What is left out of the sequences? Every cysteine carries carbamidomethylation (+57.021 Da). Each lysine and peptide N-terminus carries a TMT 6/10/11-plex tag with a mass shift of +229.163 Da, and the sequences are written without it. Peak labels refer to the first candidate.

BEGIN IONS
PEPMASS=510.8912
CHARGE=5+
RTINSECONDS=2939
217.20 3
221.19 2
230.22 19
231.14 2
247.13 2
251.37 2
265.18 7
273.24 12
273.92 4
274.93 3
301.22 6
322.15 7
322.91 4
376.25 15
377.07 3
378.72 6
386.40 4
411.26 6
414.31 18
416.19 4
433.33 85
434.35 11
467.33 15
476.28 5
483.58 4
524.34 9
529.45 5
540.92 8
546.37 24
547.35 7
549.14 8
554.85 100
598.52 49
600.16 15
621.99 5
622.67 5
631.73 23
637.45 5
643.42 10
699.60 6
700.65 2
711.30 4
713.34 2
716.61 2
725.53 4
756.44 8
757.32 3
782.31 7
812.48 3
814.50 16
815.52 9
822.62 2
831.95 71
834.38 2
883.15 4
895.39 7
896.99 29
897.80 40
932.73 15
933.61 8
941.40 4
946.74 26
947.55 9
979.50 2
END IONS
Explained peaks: 376.25 (y(1)), 433.33 (y(2)), 217.20 (y(2)^2), 546.37 (y(3)), 416.19 (b(1)), 814.50 (b(5)), 476.28 (b(6)^2), 540.92 (b(7)^2), 725.53 (b(10)^2), 554.85 (b(12)^3), 896.99 (b(13)^2), 598.52 (b(13)^3), 946.74 (b(14)^2), 377.07 (y(1) 13C), 434.35 (y(2) 13C), 547.35 (y(3) 13C), 815.52 (b(5) 13C)
Best hit: WLAVDHENVRPDMVLLGK [almost certain]
Mods: only the fixed ones; Molecular formula: C110[13C]8H190N28[15N]2O30S; Mass error: +0.1 ppm; Share of listed intensity explained: 49%; Bond coverage: 11 of 17; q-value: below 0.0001; Protein: Ornithine aminotransferase, mitochondrial (Oat, P29758); Residues the ladder does not order: L2-D5, N8-R10, P11-D12

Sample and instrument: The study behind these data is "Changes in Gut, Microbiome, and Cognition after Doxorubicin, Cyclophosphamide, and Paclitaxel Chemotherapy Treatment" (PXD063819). Taxonomy: Mus musculus. For digestion, trypsin was used. Measured on Orbitrap Eclipse. Low-resolution MS/MS; allow 0.5 m/z on fragment masses.